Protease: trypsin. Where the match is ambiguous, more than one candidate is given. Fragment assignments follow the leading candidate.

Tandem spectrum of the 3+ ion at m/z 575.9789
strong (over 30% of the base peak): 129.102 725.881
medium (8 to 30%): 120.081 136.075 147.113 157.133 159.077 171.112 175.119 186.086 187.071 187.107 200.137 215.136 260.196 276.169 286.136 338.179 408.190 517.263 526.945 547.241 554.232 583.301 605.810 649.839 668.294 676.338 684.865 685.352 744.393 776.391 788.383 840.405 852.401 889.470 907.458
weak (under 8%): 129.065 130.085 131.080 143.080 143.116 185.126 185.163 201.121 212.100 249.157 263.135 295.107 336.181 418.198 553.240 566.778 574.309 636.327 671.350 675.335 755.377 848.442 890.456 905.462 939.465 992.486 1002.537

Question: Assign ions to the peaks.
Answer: 175.119: y1 +R, 418.198: y4 +EGG, 547.241: y5 +E, 675.335: y6 +K, 338.179: y6^2+, 776.391: y7 +T, 889.470: y8 +L, 725.881: y13^2+, 276.169: b2 +FK, 574.309: y10-H2O^2+, 120.081: imm(F), 136.075: imm(Y)

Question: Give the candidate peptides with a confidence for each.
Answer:
  FKGEVYILTKEEGGR, probability 0.99